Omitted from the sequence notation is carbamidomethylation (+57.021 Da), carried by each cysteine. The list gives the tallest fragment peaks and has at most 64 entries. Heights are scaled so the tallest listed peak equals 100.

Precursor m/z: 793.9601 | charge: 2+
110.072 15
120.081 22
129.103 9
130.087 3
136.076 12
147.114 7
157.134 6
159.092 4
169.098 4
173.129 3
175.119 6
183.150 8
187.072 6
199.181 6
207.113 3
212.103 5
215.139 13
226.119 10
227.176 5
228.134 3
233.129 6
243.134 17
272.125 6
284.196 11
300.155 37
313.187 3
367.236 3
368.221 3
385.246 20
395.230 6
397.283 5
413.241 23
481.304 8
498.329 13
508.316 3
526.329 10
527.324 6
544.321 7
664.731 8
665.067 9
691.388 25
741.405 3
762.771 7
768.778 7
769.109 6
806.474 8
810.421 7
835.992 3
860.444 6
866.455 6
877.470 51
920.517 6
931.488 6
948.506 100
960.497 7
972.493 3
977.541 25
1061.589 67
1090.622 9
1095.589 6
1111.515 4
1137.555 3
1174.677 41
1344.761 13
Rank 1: LEGLLIAWFQQIR (prob. 0.99)
Chemical formula: C76H119N19O18
Calculated mass: 1585.8980 Da
Precursor error: +4.8 ppm
Cleavages seen: 9 of 12
Source protein: Major centromere autoantigen B (CENPB, P07199)
Neutral mass: 1585.906 Da
Order taken from the database: L1-E2, Q10-I12
Annotated peaks:
y1: 175.119
y4: 544.321
y5: 691.388
y6: 877.470
y7: 948.506
y8: 1061.589
y9: 1174.677
b2: 243.134
b3: 300.155
b4: 413.241
b5: 526.329
y6-NH3: 860.444
y7-NH3: 931.488
b4-H2O: 395.230
b5-H2O: 508.316
a2: 215.139
a4: 385.246
a5: 498.329
int. EG: 187.072
int. LL-CO: 199.181
int. LL: 227.176
int. GLL: 284.196
int. GLLI: 397.283
F immonium: 120.081
W immonium: 159.092

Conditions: Taxonomy: Homo sapiens. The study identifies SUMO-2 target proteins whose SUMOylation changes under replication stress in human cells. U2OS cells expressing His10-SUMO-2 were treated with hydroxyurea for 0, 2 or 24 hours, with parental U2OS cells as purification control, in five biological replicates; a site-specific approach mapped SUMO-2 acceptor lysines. The sample: strain: U2OS; treatment: hydroxyurea; time: 2 h; extract: His10-SUMO-2 conjugate purification (denaturing). The digestion used trypsin. Fragmentation = HCD.